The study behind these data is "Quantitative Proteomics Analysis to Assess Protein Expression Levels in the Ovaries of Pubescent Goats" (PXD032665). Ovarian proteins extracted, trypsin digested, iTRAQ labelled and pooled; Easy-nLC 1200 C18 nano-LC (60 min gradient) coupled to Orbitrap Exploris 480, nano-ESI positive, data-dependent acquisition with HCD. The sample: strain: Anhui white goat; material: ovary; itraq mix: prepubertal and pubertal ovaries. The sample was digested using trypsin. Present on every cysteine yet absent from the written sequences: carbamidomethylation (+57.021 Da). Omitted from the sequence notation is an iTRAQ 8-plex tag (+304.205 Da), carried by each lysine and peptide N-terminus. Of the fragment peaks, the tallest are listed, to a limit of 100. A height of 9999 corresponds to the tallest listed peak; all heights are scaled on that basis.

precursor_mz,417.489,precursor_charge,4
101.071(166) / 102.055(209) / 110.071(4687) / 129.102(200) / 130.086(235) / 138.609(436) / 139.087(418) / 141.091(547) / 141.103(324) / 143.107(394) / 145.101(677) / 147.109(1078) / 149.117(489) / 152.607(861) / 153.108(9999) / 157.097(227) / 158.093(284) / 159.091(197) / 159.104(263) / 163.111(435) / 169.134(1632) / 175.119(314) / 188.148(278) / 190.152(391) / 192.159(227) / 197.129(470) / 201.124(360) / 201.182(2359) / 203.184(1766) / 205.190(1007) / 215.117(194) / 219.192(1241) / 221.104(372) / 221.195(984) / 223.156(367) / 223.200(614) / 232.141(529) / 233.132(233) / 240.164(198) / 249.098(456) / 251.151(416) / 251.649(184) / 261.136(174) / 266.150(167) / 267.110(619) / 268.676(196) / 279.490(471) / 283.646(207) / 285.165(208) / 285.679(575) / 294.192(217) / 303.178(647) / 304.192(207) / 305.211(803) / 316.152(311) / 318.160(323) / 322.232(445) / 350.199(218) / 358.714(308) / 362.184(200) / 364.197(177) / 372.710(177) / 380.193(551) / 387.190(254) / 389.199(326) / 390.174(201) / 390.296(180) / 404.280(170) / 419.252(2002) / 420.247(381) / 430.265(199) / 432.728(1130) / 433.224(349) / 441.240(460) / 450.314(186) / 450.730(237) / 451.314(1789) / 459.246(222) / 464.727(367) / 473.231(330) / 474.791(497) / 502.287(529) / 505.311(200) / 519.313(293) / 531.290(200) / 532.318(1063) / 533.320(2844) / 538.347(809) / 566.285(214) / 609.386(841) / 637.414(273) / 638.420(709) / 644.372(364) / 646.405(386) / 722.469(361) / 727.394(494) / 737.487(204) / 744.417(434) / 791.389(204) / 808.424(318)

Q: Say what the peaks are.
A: 451.314 = y1 +K, 538.347 = y2 +S, 609.386 = y3 +A, 722.469 = y4 +L, 430.265 = y5^2 +H, 419.252 = b1 +N, 566.285 = b2 +M[+15.9949], 808.424 = b4 +LE, 473.231 = b5^2 +H, 502.287 = b2-CH4SO, 744.417 = b4-CH4SO, 791.389 = b4-NH3, 464.727 = b5-NH3^2, 102.055 = Imm-E, 110.071 = Imm-H, 305.211 = tag ion

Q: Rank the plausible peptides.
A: NM[+15.9949]LEHLASK
Probability: 0.99